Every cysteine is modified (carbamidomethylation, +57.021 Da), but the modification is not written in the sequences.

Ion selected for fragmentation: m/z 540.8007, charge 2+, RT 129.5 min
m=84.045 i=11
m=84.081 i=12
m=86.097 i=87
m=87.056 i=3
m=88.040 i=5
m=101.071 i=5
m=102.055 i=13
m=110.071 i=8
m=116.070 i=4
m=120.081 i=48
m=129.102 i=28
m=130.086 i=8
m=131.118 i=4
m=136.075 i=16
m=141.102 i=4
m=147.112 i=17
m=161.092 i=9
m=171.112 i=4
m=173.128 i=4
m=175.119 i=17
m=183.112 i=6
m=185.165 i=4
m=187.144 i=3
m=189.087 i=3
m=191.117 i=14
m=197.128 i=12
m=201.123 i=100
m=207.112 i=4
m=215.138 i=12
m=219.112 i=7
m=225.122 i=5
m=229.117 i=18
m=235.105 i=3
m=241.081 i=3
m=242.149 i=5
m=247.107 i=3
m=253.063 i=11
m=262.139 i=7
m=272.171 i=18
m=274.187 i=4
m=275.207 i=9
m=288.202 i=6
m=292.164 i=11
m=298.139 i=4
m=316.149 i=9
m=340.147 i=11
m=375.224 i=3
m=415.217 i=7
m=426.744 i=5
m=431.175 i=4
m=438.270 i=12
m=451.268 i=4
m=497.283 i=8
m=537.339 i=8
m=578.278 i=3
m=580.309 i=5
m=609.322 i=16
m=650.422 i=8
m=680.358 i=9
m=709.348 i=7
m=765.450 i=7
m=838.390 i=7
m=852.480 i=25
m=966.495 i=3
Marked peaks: {"imm(K-NH3)": 84.08, "imm(L/I)": 86.10, "a(1)": 88.04, "y(1)-H2O": 129.10, "y(1)-NH3": 130.09, "imm(Y)": 136.08, "y(1)": 147.11, "a(2)": 201.12, "b(2)": 229.12, "y(2)": 275.21, "internal-YK": 292.16, "b(3)-H2O": 298.14, "b(3)": 316.15, "internal-SDIV": 415.22, "y(7) 2+": 426.74, "b(4)": 431.18, "y(3)": 438.27, "y(4)": 537.34, "y(5)": 650.42, "y(6)": 765.45, "y(7)": 852.48}
Candidate sequences: {"DLSDIVYKK": 0.99}
Modified residues: none | Molecular formula: C49H81N11O16 | Calculated monoisotopic mass: 1079.5863 Da | Precursor error: +0.5 ppm | Backbone bonds with an ion: 7 of 8 | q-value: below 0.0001 | Protein match: Nebulin isoform X1 (neb, A0AC58GGB3) | Protein positions: 212-220 | Taxon: Danio rerio | Order not fixed by the main ion series: D1-L2

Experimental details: The sample material stems from Danio rerio. Sample details: material: whole brain homogenate. The enzyme used for digestion was trypsin. Analysis was carried out on Q Exactive.